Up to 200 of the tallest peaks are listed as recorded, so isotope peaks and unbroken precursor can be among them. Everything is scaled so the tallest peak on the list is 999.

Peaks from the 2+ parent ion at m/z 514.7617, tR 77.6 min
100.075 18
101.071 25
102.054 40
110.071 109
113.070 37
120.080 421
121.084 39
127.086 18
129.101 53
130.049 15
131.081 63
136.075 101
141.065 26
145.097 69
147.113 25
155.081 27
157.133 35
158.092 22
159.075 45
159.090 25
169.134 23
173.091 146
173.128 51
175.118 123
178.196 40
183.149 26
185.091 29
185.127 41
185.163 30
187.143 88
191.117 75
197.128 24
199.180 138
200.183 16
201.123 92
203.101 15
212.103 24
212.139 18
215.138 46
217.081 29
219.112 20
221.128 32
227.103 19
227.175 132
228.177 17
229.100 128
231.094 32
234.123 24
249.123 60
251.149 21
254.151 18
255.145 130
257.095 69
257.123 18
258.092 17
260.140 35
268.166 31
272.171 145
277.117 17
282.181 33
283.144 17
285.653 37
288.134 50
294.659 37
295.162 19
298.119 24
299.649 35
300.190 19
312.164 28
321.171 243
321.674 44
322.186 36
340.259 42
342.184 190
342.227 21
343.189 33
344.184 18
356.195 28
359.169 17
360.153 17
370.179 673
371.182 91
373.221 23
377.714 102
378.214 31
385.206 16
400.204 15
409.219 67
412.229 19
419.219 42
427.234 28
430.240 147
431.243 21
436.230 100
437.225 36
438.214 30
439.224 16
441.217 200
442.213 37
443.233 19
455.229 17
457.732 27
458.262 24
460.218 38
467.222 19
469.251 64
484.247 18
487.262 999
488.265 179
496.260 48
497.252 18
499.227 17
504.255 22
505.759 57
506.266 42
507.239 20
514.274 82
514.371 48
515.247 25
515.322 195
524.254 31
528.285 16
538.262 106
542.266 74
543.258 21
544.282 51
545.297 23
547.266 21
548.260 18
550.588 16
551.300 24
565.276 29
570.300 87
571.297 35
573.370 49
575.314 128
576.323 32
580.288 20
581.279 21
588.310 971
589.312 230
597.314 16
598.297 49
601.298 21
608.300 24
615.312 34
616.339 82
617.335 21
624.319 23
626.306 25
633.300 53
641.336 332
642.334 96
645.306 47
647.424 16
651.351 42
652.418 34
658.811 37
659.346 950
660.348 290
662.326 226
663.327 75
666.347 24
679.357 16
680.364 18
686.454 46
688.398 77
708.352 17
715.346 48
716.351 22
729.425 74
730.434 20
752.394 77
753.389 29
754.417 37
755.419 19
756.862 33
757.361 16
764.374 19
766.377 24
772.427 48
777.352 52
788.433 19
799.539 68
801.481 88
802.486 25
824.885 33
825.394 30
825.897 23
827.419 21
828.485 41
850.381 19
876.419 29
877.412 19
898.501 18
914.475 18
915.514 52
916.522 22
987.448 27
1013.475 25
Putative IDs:
  C[Pyro-carbamidomethyl]LIATGGTPR: 75%
  other: 25%
Peak identities:
175.118,y_1
272.171,y_2
373.221,y_3
430.240,y_4
487.262,y_5
588.310,y_6
294.659,y_6++
659.346,y_7
772.427,y_8
257.095,b_2
370.179,b_3
441.217,b_4
542.266,b_5
158.092,y_1-NH3
255.145,y_2-NH3
356.195,y_3-NH3
412.229,y_4-H2O
469.251,y_5-H2O
570.300,y_6-H2O
285.653,y_6-H2O++
641.336,y_7-H2O
321.171,y_7-H2O++
754.417,y_8-H2O
377.714,y_8-H2O++
524.254,b_5-H2O
581.279,b_6-H2O
229.100,a_2
342.184,a_3
505.759,prec-H2O++
131.081,internal TG-CO
141.065,internal TG-H2O
145.097,internal AT-CO
155.081,internal AT-H2O
157.133,internal IA-CO
159.075,internal TG
173.091,internal AT
185.127,internal IA
199.180,internal LI-CO
227.175,internal LI
200.183,internal LI-CO 13C
228.177,internal LI 13C
295.162,y_6++ 13C
321.674,y_7-H2O++ 13C
343.189,a_3 13C
371.182,b_3 13C
378.214,y_8-H2O++ 13C
431.243,y_4 13C
488.265,y_5 13C
506.266,prec-H2O++ 13C
589.312,y_6 13C
642.334,y_7-H2O 13C
660.348,y_7 13C
755.419,y_8-H2O 13C

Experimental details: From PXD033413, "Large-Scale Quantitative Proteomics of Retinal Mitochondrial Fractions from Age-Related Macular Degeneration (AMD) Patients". Sample organism: Homo sapiens. Recorded for this sample: material: retinal pigment epithelium, organelle-enriched fraction; clinical group: early AMD (Minnesota Grading System stage 2). Proteins were digested with trypsin. Instrument used: Orbitrap Fusion Lumos.